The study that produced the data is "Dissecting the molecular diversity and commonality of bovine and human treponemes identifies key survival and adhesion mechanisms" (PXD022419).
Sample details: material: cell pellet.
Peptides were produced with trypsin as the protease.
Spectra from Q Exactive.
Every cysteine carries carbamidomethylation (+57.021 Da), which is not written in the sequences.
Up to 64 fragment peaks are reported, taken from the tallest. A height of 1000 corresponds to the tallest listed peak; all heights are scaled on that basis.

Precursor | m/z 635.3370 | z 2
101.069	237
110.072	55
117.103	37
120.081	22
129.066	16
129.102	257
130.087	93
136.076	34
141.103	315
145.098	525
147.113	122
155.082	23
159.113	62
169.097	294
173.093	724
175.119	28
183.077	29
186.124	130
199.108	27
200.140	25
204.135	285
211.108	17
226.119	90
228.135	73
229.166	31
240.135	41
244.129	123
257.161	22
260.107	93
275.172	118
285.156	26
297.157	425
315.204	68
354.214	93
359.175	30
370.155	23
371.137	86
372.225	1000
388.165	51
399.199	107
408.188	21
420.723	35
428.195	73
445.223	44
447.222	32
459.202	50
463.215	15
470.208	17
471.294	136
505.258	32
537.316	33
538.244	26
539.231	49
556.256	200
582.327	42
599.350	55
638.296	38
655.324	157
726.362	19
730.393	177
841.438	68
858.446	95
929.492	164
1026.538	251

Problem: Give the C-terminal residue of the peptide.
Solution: K (lysine).

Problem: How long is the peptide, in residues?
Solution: Peptide length = 13 residues.

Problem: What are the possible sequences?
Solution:
1) TAAPAQMQVPAGK (prob. 0.99)

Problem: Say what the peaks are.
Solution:
ion	m/z
y4	372.225
b2	173.093
a2	145.098
int(PAQ)	297.157
int(AP-CO)	141.103
int(AP)	169.097
y2	204.135
y1-H2O	129.102
y10	1026.538
int(PAQMQ)	556.256
y7	730.393
y9	929.492
int(PAQMQV)	655.324
y5	471.294
y2-H2O	186.124
b3	244.129
y1	147.113
y3	275.172
y8	858.446
y4-H2O	354.214
y1-NH3	130.087
int(QM)	260.107
b3-H2O	226.119
int(QV)	228.135
int(PAQM)	428.195
y6	599.350
int(QMQ)	388.165
int(AQMQ)	459.202
y6-NH3	582.327
int(AAP)	240.135
y10-NH3^2	505.258
int(MQV)	359.175
int(QV-CO)	200.140
b2-H2O	155.082
y3-H2O	257.161
int(AG)	129.066

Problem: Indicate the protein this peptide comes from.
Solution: Uncharacterized protein (HMPREF9195_01617, A0AA87NTY4, Treponema medium), residues 219 to 231.

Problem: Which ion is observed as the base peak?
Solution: The peak at m/z 372.225 is the ion y4, which here means the last 4 residues (PAGK), charge 1+.

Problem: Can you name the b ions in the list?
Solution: b2 and b3.